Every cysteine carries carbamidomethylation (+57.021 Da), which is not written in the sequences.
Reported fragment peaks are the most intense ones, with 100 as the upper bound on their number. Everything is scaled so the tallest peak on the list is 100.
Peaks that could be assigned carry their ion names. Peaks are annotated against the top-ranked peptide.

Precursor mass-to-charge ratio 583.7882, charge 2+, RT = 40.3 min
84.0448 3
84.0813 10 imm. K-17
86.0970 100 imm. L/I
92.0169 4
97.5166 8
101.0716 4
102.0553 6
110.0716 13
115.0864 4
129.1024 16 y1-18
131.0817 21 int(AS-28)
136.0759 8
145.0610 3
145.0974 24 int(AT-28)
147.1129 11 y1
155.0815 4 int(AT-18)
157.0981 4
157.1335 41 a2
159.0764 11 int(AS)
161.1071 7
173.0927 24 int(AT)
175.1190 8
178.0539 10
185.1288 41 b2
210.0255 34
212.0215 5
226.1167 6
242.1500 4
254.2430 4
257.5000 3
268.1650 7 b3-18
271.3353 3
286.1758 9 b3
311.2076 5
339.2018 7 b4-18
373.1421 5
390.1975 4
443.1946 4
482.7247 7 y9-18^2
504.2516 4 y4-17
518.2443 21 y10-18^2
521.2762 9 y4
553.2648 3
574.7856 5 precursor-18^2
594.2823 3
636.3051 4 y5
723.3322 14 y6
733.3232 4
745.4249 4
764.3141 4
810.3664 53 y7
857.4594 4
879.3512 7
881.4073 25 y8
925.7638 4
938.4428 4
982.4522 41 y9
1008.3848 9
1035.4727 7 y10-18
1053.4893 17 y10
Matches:
- IATASSDCTIK: 99%
Modified residues: only the fixed ones
Monoisotopic mass: 1165.5649 Da
Mass error: -2.6 ppm
Bonds covered: 8 of 10
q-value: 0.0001
Species: Arabidopsis thaliana
Neutral mass: 1165.562 Da
Residues the ladder does not order: C8-I10

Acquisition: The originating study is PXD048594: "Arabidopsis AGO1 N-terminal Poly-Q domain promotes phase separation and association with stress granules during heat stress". The sample originates from Arabidopsis thaliana. Recorded for this sample: material: seedlings, GFP immunoprecipitate. Proteolysis was carried out with trypsin. Instrument: Q Exactive Plus.